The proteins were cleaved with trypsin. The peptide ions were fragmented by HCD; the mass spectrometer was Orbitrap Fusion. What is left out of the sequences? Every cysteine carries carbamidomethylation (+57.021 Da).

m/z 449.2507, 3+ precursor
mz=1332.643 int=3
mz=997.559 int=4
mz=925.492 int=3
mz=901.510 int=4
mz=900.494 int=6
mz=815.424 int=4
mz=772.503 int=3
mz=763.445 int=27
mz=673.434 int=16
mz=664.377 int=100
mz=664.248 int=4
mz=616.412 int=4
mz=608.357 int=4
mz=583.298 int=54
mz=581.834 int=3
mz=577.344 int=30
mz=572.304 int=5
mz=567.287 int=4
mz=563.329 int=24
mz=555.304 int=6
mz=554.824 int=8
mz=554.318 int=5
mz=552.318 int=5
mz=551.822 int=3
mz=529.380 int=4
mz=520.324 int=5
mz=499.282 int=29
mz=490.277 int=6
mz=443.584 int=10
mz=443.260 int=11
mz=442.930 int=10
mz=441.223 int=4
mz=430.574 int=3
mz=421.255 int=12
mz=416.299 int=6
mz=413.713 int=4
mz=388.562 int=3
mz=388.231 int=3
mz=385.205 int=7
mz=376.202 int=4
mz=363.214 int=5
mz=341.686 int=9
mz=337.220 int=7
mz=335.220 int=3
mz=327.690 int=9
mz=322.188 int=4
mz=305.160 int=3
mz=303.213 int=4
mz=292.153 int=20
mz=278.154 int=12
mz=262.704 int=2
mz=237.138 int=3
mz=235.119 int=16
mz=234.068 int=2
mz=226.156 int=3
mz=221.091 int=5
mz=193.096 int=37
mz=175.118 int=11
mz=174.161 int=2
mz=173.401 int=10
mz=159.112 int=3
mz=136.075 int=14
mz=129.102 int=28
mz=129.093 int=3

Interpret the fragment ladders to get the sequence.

The precursor ion at m/z 449.2507 carries charge 3+, so its neutral mass is 1344.730 Da.

We read the y series from the C-terminus, starting from water plus a proton (19.018):
y1 175.118: +156.100 = R
y2 322.188: +147.070 = F
y3 421.255: +99.067 = V
y4 520.324: +99.069 = V
y5 577.344: +57.020 = G
y6 664.377: +87.033 = S
y7 763.445: +99.068 = V
y8 900.494: +137.049 = H
y9 997.559: +97.065 = P
Step from the last y ion to MH+: 348.18 = a stretch of undetermined residues

b fragments, read from the N-terminus, starting with one proton (1.007):
b2 221.091: +220.084 = tentatively G + Y, order unknown
b 583.298: +362.207 = a stretch of undetermined residues
b 925.492: +342.194 = tentatively R + W, order unknown
Last b -> MH+ - H2O (whole peptide): 402.23 = a stretch of undetermined residues

b 221.091 plus y 997.559 differs from the neutral mass plus two protons by 128.09 = K

Putting the steps together: [220.084]KPHVSGVVFR. This is not a full sequence.

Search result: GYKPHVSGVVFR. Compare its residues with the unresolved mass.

GY weighs 220.085, for the gap of 220.084.
Its calculated mass is 1344.730 Da, and the precursor gives 1344.730.

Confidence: confident
Assigned peaks:
* 136.075 = imm. Y
* 175.118 = y1
* 193.096 = a2
* 221.091 = b2
* 226.156 = internal-KP
* 235.119 = internal-PH
* 292.153 = b5²⁺
* 305.160 = y2-NH3
* 322.188 = y2
* 341.686 = b6²⁺
* 363.214 = internal-KPH
* 376.202 = b7-H2O²⁺
* 385.205 = b7²⁺
* 413.713 = b8²⁺
* 421.255 = y3
* 490.277 = y9-H2O²⁺
* 499.282 = y9²⁺
* 520.324 = y4
* 554.318 = y10-H2O²⁺
* 555.304 = a5
* 563.329 = y10²⁺
* 577.344 = y5
* 583.298 = b5
* 664.377 = y6
* 763.445 = y7
* 900.494 = y8
* 925.492 = b9
* 997.559 = y9